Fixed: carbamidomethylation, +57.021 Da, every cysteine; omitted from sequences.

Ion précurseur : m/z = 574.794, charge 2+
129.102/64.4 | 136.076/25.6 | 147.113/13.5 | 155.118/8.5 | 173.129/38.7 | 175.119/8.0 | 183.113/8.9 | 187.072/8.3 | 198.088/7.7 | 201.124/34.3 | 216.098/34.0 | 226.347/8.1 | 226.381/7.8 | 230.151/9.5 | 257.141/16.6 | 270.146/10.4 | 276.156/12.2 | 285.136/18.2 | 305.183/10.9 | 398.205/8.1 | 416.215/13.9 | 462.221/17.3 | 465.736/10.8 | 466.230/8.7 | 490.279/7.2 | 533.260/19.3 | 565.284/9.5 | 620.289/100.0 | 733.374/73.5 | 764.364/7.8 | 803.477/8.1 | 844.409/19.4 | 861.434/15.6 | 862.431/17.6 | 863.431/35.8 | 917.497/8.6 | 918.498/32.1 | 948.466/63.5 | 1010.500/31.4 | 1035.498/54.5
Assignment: LSSQISAGEEK
Confidence in the match: 99%
Modifications: none | Matched intensity: 69% | Backbone bonds with an ion: 9 of 10 | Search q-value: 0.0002 | Protein match: Protein LYRIC (MTDH, Q86UE4) | Location: 293-303 | Organism: Homo sapiens | Measured neutral mass: 1147.573 Da | Order taken from the database: G8-E9
Fragment ions:
147.113,y1
276.156,y2
462.221,y4
533.260,y5
620.289,y6
733.374,y7
861.434,y8
948.466,y9
1035.498,y10
201.124,b2
416.215,b4
129.102,y1-H2O
844.409,y8-NH3
465.736,y9-H2O++
183.113,b2-H2O
270.146,b3-H2O
398.205,b4-H2O
173.129,a2
187.072,GE internal
198.088,SQ-H2O internal
216.098,SQ internal

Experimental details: The material is from Homo sapiens. Experimental condition: strain: MCF7; material: cells; extract: pan-14-3-3 immunoprecipitation. The peptides result from digestion with trypsin. Mass spectrometer Orbitrap Exploris 480, fragmentation HCD.